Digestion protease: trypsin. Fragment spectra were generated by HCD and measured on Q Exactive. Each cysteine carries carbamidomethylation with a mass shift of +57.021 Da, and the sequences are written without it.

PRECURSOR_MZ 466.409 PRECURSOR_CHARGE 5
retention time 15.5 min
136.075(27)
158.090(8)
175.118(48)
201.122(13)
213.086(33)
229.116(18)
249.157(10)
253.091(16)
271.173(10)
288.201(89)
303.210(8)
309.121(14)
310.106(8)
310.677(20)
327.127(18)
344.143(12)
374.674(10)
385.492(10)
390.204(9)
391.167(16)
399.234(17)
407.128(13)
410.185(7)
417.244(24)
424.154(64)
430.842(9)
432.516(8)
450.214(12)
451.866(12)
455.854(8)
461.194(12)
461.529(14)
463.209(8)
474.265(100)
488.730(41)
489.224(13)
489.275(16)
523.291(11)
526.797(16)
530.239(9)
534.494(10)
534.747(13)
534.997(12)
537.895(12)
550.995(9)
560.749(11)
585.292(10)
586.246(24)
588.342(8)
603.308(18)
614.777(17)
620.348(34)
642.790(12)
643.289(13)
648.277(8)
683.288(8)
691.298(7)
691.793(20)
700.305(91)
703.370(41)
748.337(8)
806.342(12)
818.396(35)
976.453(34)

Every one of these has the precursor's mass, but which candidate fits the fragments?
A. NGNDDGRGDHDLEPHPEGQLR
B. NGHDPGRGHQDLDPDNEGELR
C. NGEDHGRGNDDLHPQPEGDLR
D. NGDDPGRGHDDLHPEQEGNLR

Pick B, NGHDPGRGHQDLDPDNEGELR. Tally of matched b and y ions: 2 for A, 12 for B, 2 for C and 2 for D.

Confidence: 0.99
Assigned peaks: 175.118 [y1] | 288.201 [y2] | 417.244 [y3] | 474.265 [y4] | 603.308 [y5] | 424.154 [b4] | 586.246 [b11²⁺] | 391.167 [b11³⁺] | 642.790 [b12²⁺] | 700.305 [b13²⁺] | 806.342 [b15²⁺] | 537.895 [b15³⁺] | 158.090 [y1-NH3] | 271.173 [y2-NH3] | 399.234 [y3-H2O] | 585.292 [y5-H2O] | 407.128 [b4-NH3] | 691.298 [b13-H2O²⁺] | 691.793 [b13-NH3²⁺] | 213.086 [int DP] | 253.091 [int HD] | 327.127 [int PDN] | 643.289 [b12²⁺ isotope]
Apparently also in the isolation window: IDDVVNTR/2 at m/z 466.24, with 229.116 [b2] | 344.143 [b3] | 390.204 [y3] | 489.275 [y4] | 588.342 [y5] | 703.370 [y6] | 818.396 [y7]